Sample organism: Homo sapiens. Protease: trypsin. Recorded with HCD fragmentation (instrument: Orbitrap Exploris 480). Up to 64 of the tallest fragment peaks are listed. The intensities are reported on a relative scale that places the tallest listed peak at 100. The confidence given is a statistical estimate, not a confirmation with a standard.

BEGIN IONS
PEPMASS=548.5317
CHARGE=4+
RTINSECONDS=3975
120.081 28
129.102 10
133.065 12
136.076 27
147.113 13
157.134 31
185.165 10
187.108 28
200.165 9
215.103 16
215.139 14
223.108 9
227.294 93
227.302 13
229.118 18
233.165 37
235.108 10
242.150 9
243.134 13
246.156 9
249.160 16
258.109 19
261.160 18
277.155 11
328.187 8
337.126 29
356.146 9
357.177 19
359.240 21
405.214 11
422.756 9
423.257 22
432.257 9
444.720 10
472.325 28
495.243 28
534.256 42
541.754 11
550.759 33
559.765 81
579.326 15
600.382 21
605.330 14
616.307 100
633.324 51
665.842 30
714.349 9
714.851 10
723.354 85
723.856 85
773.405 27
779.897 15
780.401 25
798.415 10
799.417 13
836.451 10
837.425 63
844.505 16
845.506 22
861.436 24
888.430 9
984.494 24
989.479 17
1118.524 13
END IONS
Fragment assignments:
m/z 147.113: y1 +K
m/z 432.257: y3 +RE
m/z 579.326: y4 +F
m/z 773.405: y6 +GH
m/z 888.430: y7 +D
m/z 444.720: y7++
m/z 989.479: y8 +T
m/z 495.243: y8++
m/z 1118.524: y9 +E
m/z 559.765: y9++
m/z 616.307: y10++ +L
m/z 665.842: y11++ +V
m/z 723.354: y12++ +D
m/z 779.897: y13++ +I
m/z 277.155: b2 +YL
m/z 405.214: b3 +Q
m/z 534.256: b4 +E
m/z 633.324: b5 +V
m/z 861.436: b7 +ID
m/z 129.102: y1-H2O
m/z 550.759: y9-H2O++
m/z 714.349: y12-H2O++
m/z 249.160: a2
m/z 605.330: a5
m/z 187.108: internal DV-CO
m/z 215.103: internal DV
m/z 215.139: internal LE-CO
m/z 229.118: internal EV
m/z 242.150: internal LQ
m/z 243.134: internal LE
m/z 258.109: internal QE
m/z 328.187: internal VID
m/z 357.177: internal QEV
m/z 120.081: F immonium
m/z 136.076: Y immonium
m/z 714.851: y12-H2O++ 13C
m/z 723.856: y12++ 13C
m/z 780.401: y13++ 13C
Top hit: YLQEVIDVLETDGHFREK
Certainty: 0.99
Share of listed intensity explained: 64%; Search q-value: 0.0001; Protein: Nucleobindin-1 (NUCB1, Q02818); Species: Homo sapiens